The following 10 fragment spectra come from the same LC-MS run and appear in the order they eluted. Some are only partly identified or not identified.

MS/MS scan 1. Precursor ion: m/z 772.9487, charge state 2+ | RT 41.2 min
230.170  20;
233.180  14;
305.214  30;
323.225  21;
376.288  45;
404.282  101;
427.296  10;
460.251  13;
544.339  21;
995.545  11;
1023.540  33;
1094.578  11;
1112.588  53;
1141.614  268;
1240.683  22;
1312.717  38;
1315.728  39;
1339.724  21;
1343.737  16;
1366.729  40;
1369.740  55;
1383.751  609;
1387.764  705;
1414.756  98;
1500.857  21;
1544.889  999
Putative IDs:
#1 [+304.2071]-VPQATAEAK[+304.2071] plus a sodium ion in place of a proton (+21.982 Da), site not determined, 40%
Measured neutral mass: 1543.883 Da
Fragment annotation:
230.170  20 [?];
233.180  14 [?];
305.214  30 [tag ion];
323.225  21 [?];
376.288  45 [a1];
404.282  101 [b1];
427.296  10 [?];
460.251  13 [?];
544.339  21 [?];
995.545  11 [a7];
1023.540  33 [b7];
1094.578  11 [b8];
1112.588  53 [?];
1141.614  268 [y8];
1240.683  22 [?];
1312.717  38 [?];
1315.728  39 [?];
1339.724  21 [?];
1343.737  16 [?];
1366.729  40 [?];
1369.740  55 [?];
1383.751  609 [?];
1387.764  705 [?];
1414.756  98 [?];
1500.857  21 [?];
1544.889  999 [precursor]

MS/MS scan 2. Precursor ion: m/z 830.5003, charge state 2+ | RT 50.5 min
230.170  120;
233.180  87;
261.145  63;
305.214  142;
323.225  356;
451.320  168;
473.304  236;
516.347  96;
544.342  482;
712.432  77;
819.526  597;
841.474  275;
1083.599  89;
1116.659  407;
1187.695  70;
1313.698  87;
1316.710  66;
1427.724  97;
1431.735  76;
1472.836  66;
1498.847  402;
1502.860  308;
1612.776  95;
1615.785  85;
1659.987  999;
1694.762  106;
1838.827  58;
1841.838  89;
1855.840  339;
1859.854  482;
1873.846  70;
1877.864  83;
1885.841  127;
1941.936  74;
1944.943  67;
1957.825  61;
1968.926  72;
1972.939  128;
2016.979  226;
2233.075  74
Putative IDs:
#1 [+304.2071]-PAAPAEPGTLK[+304.2071], 99%
Precursor error: +0.5 ppm; Backbone bonds with an ion: 5 of 10; Measured neutral mass: 1658.986 Da
Fragment annotation:
230.170  120 [?];
233.180  87 [?];
261.145  63 [?];
305.214  142 [tag ion];
323.225  356 [?];
451.320  168 [y1];
473.304  236 [b2];
516.347  96 [a3];
544.342  482 [b3];
712.432  77 [b5];
819.526  597 [y5];
841.474  275 [b6];
1083.599  89 [?];
1116.659  407 [y8];
1187.695  70 [y9];
1313.698  87 [?];
1316.710  66 [?];
1427.724  97 [?];
1431.735  76 [?];
1472.836  66 [?];
1498.847  402 [?];
1502.860  308 [?];
1612.776  95 [?];
1615.785  85 [?];
1659.987  999 [precursor];
1694.762  106 [?];
1838.827  58 [?];
1841.838  89 [?];
1855.840  339 [?];
1859.854  482 [?];
1873.846  70 [?];
1877.864  83 [?];
1885.841  127 [?];
1941.936  74 [?];
1944.943  67 [?];
1957.825  61 [?];
1968.926  72 [?];
1972.939  128 [?];
2016.979  226 [?];
2233.075  74 [?]

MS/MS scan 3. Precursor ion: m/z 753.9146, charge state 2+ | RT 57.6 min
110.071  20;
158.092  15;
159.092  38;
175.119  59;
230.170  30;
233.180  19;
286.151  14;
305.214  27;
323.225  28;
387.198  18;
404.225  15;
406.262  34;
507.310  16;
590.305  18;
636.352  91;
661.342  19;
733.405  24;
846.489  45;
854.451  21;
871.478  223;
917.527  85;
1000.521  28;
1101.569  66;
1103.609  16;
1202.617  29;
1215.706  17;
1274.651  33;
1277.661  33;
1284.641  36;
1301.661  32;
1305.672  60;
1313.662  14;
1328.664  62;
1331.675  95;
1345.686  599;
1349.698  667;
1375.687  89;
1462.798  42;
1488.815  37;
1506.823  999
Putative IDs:
#1 [+304.2071]-TTEPLAWTGAR, 99%
Precursor error: -1.1 ppm; Backbone bonds with an ion: 8 of 10; Measured neutral mass: 1505.815 Da
Fragment annotation:
110.071  20 [?];
158.092  15 [y1-NH3];
159.092  38 [immonium W];
175.119  59 [y1];
230.170  30 [?];
233.180  19 [?];
286.151  14 [y3-NH3];
305.214  27 [tag ion];
323.225  28 [?];
387.198  18 [y4-NH3];
404.225  15 [y4];
406.262  34 [b1];
507.310  16 [b2];
590.305  18 [y5];
636.352  91 [b3];
661.342  19 [y6];
733.405  24 [b4];
846.489  45 [b5];
854.451  21 [y8-NH3];
871.478  223 [y8];
917.527  85 [b6];
1000.521  28 [y9];
1101.569  66 [y10];
1103.609  16 [b7];
1202.617  29 [?];
1215.706  17 [?];
1274.651  33 [?];
1277.661  33 [?];
1284.641  36 [?];
1301.661  32 [?];
1305.672  60 [?];
1313.662  14 [?];
1328.664  62 [?];
1331.675  95 [?];
1345.686  599 [?];
1349.698  667 [?];
1375.687  89 [?];
1462.798  42 [?];
1488.815  37 [?];
1506.823  999 [precursor]

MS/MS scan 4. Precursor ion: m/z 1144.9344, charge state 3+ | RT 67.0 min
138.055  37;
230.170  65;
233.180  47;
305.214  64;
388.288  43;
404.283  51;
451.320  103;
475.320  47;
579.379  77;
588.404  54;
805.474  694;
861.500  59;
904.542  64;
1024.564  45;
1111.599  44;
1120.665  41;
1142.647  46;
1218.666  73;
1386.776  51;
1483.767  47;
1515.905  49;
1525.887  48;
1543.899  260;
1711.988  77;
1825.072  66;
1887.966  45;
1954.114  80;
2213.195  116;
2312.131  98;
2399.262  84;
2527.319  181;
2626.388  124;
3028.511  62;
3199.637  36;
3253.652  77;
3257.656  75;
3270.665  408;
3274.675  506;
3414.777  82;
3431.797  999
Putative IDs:
#1 [+304.2071]-VLQYYQEC[+57.0215]EK[+304.2071]PEDLGSANVQK[+304.2071] with a sodium ion in place of a proton (+21.982 Da) (unlocalised), 40%
Measured neutral mass: 3431.781 Da
Fragment annotation:
138.055  37 [?];
230.170  65 [?];
233.180  47 [?];
305.214  64 [tag ion];
388.288  43 [?];
404.283  51 [b1];
451.320  103 [y1];
475.320  47 [?];
579.379  77 [y2];
588.404  54 [?];
805.474  694 [?];
861.500  59 [?];
904.542  64 [?];
1024.564  45 [?];
1111.599  44 [?];
1120.665  41 [y8];
1142.647  46 [?];
1218.666  73 [?];
1386.776  51 [?];
1483.767  47 [y11];
1515.905  49 [?];
1525.887  48 [?];
1543.899  260 [?];
1711.988  77 [?];
1825.072  66 [?];
1887.966  45 [?];
1954.114  80 [?];
2213.195  116 [?];
2312.131  98 [?];
2399.262  84 [?];
2527.319  181 [?];
2626.388  124 [?];
3028.511  62 [?];
3199.637  36 [?];
3253.652  77 [?];
3257.656  75 [?];
3270.665  408 [?];
3274.675  506 [?];
3414.777  82 [?];
3431.797  999 [?]

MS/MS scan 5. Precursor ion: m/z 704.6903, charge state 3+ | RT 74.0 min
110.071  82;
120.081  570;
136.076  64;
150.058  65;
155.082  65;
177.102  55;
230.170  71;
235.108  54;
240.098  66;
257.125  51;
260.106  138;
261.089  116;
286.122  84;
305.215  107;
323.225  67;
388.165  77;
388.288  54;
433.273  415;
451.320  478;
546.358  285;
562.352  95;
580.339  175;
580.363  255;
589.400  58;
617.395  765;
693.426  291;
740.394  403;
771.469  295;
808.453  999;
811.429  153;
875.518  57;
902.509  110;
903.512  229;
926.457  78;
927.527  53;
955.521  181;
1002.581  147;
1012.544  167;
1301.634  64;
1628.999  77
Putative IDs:
#1 [+304.2071]-QFLDFGSSN[+0.9840]AC[+57.0215]EK[+304.2071], 99%
Precursor error: +0.0 ppm; Backbone bonds with an ion: 11 of 12; Measured neutral mass: 2111.049 Da
Fragment annotation:
110.071  82 [?];
120.081  570 [immonium F];
136.076  64 [?];
150.058  65 [?];
155.082  65 [?];
177.102  55 [?];
230.170  71 [?];
235.108  54 [?];
240.098  66 [?];
257.125  51 [?];
260.106  138 [?];
261.089  116 [?];
286.122  84 [?];
305.215  107 [tag ion];
323.225  67 [?];
388.165  77 [?];
388.288  54 [?];
433.273  415 [b1];
451.320  478 [y1];
546.358  285 [?];
562.352  95 [y2-H2O];
580.339  175 [b2];
580.363  255 [y2];
589.400  58 [?];
617.395  765 [?];
693.426  291 [b3];
740.394  403 [y3];
771.469  295 [?];
808.453  999 [b4];
811.429  153 [y4];
875.518  57 [?];
902.509  110 [?];
903.512  229 [?];
926.457  78 [y5];
927.527  53 [a5];
955.521  181 [b5];
1002.581  147 [?];
1012.544  167 [b6];
1301.634  64 [b9];
1628.999  77 [?]

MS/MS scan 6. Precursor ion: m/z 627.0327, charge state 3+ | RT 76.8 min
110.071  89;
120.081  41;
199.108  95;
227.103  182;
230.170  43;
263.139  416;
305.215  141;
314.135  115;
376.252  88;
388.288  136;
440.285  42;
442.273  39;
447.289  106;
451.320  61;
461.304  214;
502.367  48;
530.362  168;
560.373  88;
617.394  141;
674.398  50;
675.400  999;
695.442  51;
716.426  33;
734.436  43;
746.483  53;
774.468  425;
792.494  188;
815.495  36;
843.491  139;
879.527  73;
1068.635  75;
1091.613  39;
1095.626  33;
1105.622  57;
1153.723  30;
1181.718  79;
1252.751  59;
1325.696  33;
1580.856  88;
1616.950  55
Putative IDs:
#1 [+304.2071]-AALDVPESPK[+304.2071]PF, 99%
Precursor error: +0.8 ppm; Backbone bonds with an ion: 9 of 11; Measured neutral mass: 1878.076 Da
Fragment annotation:
110.071  89 [?];
120.081  41 [immonium F];
199.108  95 [int PE-CO];
227.103  182 [int PE];
230.170  43 [?];
263.139  416 [y2];
305.215  141 [tag ion];
314.135  115 [int PES];
376.252  88 [b1];
388.288  136 [?];
440.285  42 [?];
442.273  39 [?];
447.289  106 [b2];
451.320  61 [?];
461.304  214 [?];
502.367  48 [int PK[+304.2071]-CO];
530.362  168 [int PK[+304.2071]];
560.373  88 [b3];
617.394  141 [int SPK[+304.2071]];
674.398  50 [?];
675.400  999 [b4];
695.442  51 [y3];
716.426  33 [?];
734.436  43 [?];
746.483  53 [?];
774.468  425 [b5];
792.494  188 [y4];
815.495  36 [?];
843.491  139 [int PESPK[+304.2071]];
879.527  73 [y5];
1068.635  75 [?];
1091.613  39 [?];
1095.626  33 [?];
1105.622  57 [y7];
1153.723  30 [?];
1181.718  79 [?];
1252.751  59 [?];
1325.696  33 [?];
1580.856  88 [?];
1616.950  55 [b10]

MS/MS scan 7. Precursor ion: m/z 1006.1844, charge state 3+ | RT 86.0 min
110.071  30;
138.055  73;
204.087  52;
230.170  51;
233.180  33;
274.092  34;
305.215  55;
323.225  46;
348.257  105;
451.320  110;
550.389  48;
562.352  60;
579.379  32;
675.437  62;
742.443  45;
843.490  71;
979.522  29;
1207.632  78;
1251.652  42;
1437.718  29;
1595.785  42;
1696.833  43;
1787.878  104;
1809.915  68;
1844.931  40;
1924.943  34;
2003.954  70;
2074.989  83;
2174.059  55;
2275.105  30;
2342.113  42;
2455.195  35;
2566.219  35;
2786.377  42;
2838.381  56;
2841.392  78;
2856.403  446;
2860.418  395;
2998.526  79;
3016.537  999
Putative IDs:
#1 [+304.2071]-GSLLGC[+57.0215]SIDITSAADSEAVTYQK[+304.2071] plus a sodium ion in place of a proton (+21.982 Da), site not determined, 90%
Measured neutral mass: 3015.531 Da
Fragment annotation:
110.071  30 [?];
138.055  73 [?];
204.087  52 [?];
230.170  51 [?];
233.180  33 [?];
274.092  34 [?];
305.215  55 [tag ion];
323.225  46 [?];
348.257  105 [?];
451.320  110 [y1];
550.389  48 [?];
562.352  60 [b3];
579.379  32 [y2];
675.437  62 [b4];
742.443  45 [y3];
843.490  71 [y4];
979.522  29 [b7];
1207.632  78 [b9];
1251.652  42 [y8];
1437.718  29 [y10];
1595.785  42 [y12];
1696.833  43 [y13];
1787.878  104 [?];
1809.915  68 [y14];
1844.931  40 [?];
1924.943  34 [y15];
2003.954  70 [b17];
2074.989  83 [b18];
2174.059  55 [b19];
2275.105  30 [b20];
2342.113  42 [y19];
2455.195  35 [y20];
2566.219  35 [b22];
2786.377  42 [?];
2838.381  56 [?];
2841.392  78 [?];
2856.403  446 [?];
2860.418  395 [?];
2998.526  79 [?];
3016.537  999 [precursor]

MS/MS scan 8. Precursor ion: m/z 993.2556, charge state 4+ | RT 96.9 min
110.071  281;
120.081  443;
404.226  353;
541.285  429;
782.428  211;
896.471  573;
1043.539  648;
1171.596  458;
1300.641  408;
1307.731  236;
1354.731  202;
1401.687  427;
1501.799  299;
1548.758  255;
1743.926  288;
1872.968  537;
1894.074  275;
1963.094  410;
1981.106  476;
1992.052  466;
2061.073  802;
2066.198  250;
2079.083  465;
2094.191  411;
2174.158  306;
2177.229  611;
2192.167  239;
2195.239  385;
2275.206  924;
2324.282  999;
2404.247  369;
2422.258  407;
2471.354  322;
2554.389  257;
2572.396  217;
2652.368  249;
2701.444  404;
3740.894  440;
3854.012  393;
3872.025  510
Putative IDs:
#1 [+304.2071]-RLSLS[+79.9663]VPRPETIEESLTEFTEQFNQLHTQR, 30%
#2 [+304.2071]-RLS[+79.9663]LSVPRPETIEESLTEFTEQFNQLHTQR, 20%
#3 [+304.2071]-RLSLSVPRPETIEES[+79.9663]LTEFTEQFNQLHTQR, 5%
Positional isomers that this scan does not fully resolve.
Measured neutral mass: 3968.993 Da
Fragment annotation under the best match:
110.071  281 [immonium H];
120.081  443 [immonium F];
404.226  353 [y3];
541.285  429 [y4];
782.428  211 [y6];
896.471  573 [y7];
1043.539  648 [y8];
1171.596  458 [y9];
1300.641  408 [y10];
1307.731  236 [?];
1354.731  202 [?];
1401.687  427 [y11];
1501.799  299 [?];
1548.758  255 [y12];
1743.926  288 [?];
1872.968  537 [?];
1894.074  275 [b14-H3PO4];
1963.094  410 [?];
1981.106  476 [b15-H3PO4];
1992.052  466 [b14];
2061.073  802 [b15-H2O];
2066.198  250 [?];
2079.083  465 [b15];
2094.191  411 [b16-H3PO4];
2174.158  306 [b16-H2O];
2177.229  611 [?];
2192.167  239 [b16];
2195.239  385 [b17-H3PO4];
2275.206  924 [b17-H2O];
2324.282  999 [b18-H3PO4];
2404.247  369 [b18-H2O];
2422.258  407 [b18];
2471.354  322 [b19-H3PO4];
2554.389  257 [?];
2572.396  217 [b20-H3PO4];
2652.368  249 [b20-H2O];
2701.444  404 [b21-H3PO4];
3740.894  440 [?];
3854.012  393 [?];
3872.025  510 [?]

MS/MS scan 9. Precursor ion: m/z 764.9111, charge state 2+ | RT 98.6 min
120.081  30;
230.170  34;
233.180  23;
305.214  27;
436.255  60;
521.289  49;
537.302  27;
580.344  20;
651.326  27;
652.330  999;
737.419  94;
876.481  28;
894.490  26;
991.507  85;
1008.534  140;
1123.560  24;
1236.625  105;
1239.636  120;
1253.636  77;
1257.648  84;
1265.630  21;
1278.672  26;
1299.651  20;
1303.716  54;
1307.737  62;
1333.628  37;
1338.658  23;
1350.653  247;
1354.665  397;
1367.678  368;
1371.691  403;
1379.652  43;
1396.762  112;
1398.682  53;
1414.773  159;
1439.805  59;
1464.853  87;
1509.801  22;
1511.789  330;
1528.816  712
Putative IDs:
#1 [+304.2071]-TDLALILSAGDN + a sodium ion in place of a proton (+21.982 Da) (site open), 25%
Measured neutral mass: 1527.808 Da
Fragment annotation:
120.081  30 [?];
230.170  34 [?];
233.180  23 [?];
305.214  27 [tag ion];
436.255  60 [?];
521.289  49 [b2];
537.302  27 [?];
580.344  20 [?];
651.326  27 [?];
652.330  999 [?];
737.419  94 [?];
876.481  28 [?];
894.490  26 [?];
991.507  85 [y10-NH3];
1008.534  140 [y10];
1123.560  24 [y11];
1236.625  105 [?];
1239.636  120 [?];
1253.636  77 [?];
1257.648  84 [?];
1265.630  21 [?];
1278.672  26 [?];
1299.651  20 [?];
1303.716  54 [?];
1307.737  62 [?];
1333.628  37 [?];
1338.658  23 [?];
1350.653  247 [?];
1354.665  397 [?];
1367.678  368 [?];
1371.691  403 [?];
1379.652  43 [?];
1396.762  112 [b11];
1398.682  53 [?];
1414.773  159 [?];
1439.805  59 [?];
1464.853  87 [?];
1509.801  22 [?];
1511.789  330 [?];
1528.816  712 [precursor]

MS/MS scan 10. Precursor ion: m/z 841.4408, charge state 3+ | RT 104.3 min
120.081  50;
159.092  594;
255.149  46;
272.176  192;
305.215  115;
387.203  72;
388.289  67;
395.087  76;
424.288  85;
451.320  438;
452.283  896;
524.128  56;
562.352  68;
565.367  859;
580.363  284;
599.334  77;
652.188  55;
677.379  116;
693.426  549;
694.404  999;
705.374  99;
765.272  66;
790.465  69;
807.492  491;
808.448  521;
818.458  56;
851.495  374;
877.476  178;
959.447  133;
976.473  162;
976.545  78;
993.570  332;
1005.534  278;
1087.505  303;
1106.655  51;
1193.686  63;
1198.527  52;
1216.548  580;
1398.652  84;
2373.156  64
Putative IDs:
#1 [+304.2071]-FLQDC[+47.9847]QELSLWINEK[+304.2071], 90%
Precursor error: -0.6 ppm; Backbone bonds with an ion: 14 of 14; Measured neutral mass: 2521.301 Da
Fragment annotation:
120.081  50 [immonium F];
159.092  594 [immonium W];
255.149  46 [?];
272.176  192 [?];
305.215  115 [tag ion];
387.203  72 [int SLW];
388.289  67 [?];
395.087  76 [int QDC[+47.9847]];
424.288  85 [a1];
451.320  438 [y1];
452.283  896 [b1];
524.128  56 [int DC[+47.9847]QE];
562.352  68 [y2-H2O];
565.367  859 [b2];
580.363  284 [y2];
599.334  77 [?];
652.188  55 [?];
677.379  116 [y3-NH3];
693.426  549 [b3];
694.404  999 [y3];
705.374  99 [?];
765.272  66 [?];
790.465  69 [y4-NH3];
807.492  491 [y4];
808.448  521 [b4];
818.458  56 [?];
851.495  374 [?];
877.476  178 [?];
959.447  133 [b5];
976.473  162 [?];
976.545  78 [y5-NH3];
993.570  332 [y5];
1005.534  278 [?];
1087.505  303 [b6];
1106.655  51 [y6];
1193.686  63 [y7];
1198.527  52 [b7-H2O];
1216.548  580 [b7];
1398.652  84 [b9-H2O];
2373.156  64 [?]

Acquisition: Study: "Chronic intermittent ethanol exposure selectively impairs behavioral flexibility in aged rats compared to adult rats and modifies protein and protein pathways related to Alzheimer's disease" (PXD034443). Sample: Rattus norvegicus. Conditions of this sample: material: hippocampus; time: aged (70 weeks old at start); tmt mix: ethanol gavage and water gavage rats; fraction: 3. The digest was prepared with trypsin. The peptides were measured on Q Exactive HF.